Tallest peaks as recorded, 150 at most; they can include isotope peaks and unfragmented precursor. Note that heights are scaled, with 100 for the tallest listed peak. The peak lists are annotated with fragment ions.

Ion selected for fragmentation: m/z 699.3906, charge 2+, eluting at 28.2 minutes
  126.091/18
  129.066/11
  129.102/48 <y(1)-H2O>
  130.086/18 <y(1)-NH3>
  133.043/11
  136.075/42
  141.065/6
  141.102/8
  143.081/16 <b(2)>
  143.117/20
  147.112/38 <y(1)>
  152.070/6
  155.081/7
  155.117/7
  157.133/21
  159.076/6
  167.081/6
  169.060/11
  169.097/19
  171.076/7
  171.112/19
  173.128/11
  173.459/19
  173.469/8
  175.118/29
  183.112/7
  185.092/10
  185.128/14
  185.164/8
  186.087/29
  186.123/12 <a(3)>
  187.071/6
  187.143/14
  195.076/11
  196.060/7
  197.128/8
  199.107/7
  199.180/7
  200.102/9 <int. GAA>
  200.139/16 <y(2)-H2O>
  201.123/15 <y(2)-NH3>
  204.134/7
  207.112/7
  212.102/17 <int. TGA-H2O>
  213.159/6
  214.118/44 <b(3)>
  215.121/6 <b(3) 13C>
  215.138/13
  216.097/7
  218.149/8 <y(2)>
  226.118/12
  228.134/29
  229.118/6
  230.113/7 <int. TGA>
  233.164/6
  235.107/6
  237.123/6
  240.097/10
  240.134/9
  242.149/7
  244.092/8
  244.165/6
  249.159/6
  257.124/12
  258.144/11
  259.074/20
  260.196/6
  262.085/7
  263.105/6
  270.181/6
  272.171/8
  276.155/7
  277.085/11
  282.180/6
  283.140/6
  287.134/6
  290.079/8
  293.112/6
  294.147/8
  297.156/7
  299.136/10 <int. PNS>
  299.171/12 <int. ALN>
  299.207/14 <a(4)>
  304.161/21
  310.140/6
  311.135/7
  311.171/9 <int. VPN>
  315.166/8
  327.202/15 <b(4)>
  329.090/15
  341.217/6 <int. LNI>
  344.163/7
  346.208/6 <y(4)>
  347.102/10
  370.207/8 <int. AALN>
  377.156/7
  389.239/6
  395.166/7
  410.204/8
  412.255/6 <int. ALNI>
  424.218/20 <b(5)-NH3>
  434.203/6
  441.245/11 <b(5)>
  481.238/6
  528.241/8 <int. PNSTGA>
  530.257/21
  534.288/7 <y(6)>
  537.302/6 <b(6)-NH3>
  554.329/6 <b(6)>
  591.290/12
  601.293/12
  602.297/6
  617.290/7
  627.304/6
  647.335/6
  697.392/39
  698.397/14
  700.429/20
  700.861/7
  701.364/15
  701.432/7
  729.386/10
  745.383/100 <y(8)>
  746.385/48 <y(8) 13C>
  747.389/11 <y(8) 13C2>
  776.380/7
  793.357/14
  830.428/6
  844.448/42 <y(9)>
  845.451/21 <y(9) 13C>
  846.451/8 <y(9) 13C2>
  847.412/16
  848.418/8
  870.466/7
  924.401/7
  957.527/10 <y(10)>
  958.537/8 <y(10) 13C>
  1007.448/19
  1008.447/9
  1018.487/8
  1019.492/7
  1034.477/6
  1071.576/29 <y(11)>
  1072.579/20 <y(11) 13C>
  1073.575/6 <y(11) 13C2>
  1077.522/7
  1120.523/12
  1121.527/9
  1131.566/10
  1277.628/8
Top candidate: AAALNIVPNSTGAAK - 0.99
Theoretical neutral mass: 1396.7674 Da
Mass error: -0.6 ppm
Explained intensity: 38%
Bond coverage: 10 of 14
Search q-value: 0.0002
Neutral mass: 1396.767 Da
Order taken from the database: P8-N9, S10-T11, G12-A13

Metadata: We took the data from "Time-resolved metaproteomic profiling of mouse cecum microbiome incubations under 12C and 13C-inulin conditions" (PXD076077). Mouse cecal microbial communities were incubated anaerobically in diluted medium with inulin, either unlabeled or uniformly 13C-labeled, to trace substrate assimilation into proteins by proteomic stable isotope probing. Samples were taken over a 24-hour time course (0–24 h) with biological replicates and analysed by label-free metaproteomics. The proteins underwent trypsin digestion. Instrument used: Orbitrap Fusion. Fragmentation used: HCD.